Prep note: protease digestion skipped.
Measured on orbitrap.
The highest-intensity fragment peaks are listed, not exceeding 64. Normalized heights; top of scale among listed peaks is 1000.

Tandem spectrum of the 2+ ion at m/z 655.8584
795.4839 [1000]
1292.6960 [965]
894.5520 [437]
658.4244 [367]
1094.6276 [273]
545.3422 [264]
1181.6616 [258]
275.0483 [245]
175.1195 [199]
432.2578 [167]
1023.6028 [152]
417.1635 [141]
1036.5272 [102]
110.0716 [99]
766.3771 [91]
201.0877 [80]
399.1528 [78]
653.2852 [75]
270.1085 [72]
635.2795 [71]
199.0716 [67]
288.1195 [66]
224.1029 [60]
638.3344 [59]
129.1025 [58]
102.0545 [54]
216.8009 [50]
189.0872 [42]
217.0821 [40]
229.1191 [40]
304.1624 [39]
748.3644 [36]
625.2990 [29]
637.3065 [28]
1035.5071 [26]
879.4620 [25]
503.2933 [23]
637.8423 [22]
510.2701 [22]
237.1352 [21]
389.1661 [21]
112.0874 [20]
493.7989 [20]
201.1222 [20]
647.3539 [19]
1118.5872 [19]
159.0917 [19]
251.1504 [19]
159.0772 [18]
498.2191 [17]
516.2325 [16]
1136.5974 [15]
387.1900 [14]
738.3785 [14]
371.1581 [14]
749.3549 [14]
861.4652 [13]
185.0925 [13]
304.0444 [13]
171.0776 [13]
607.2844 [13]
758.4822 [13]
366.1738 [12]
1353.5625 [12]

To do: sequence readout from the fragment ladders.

The precursor has m/z 655.8584 and charge 2+, which gives a neutral mass of 1309.702 Da.

We read the y series from the C-terminus, starting from water plus a proton (19.018):
y1 175.1195: +156.1017 = R
y2 304.1624: +129.0429 = E
y3 432.2578: +128.0954 = K
y4 545.3422: +113.0844 = L/I
y5 658.4244: +113.0822 = L/I
y6 795.4839: +137.0595 = H
y7 894.5520: +99.0681 = V
y8 1023.6028: +129.0508 = E
y9 1094.6276: +71.0248 = A
y10 1181.6616: +87.0340 = S
Going from the last y ion to the whole peptide (MH+): 129.05 = E

Reading the b ions from the N-terminus, with a proton (1.007) as the start:
b2 217.0821: +216.0748 = possibly C + L/I, or D + T, or E + S (order not shown)
b3 288.1195: +71.0374 = A
b4 417.1635: +129.0440 = E
b5 516.2325: +99.0690 = V
b6 653.2852: +137.0527 = H
b7 766.3771: +113.0919 = L/I
b8 879.4620: +113.0849 = L/I
b10 1136.5974: +257.1354 = possibly A + W, or E + K, or R + T (order not shown)
Last b ion to whole peptide (MH+, less water): 156.10 = R

ESAEVHLIKER matches; calculated mass 1309.699 Da. Telling L from I takes more than these masses.

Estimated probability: 99%
Peak annotations:
a1: 102.0545
imm. H: 110.0716
imm. R-NH3: 112.0874
int. SA: 159.0772
y1: 175.1195
a2: 189.0872
b2-H2O: 199.0716
int. AE: 201.0877
int. EV-CO: 201.1222
b2: 217.0821
int. EV: 229.1191
int. VH: 237.1352
int. HL: 251.1504
b3-H2O: 270.1085
b3: 288.1195
y2: 304.1624
int. SAEV: 387.1900
a4: 389.1661
b4-H2O: 399.1528
b4: 417.1635
y3: 432.2578
b5-H2O: 498.2191
y8-H2O(2+): 503.2933
b5: 516.2325
y4: 545.3422
a6: 625.2990
b6-H2O: 635.2795
prec-NH3(2+): 647.3539
b6: 653.2852
y5: 658.4244
a7: 738.3785
b7-H2O: 748.3644
b7: 766.3771
y6: 795.4839
b8: 879.4620
y7: 894.5520
y8: 1023.6028
y9: 1094.6276
b10-H2O: 1118.5872
b10: 1136.5974
y10: 1181.6616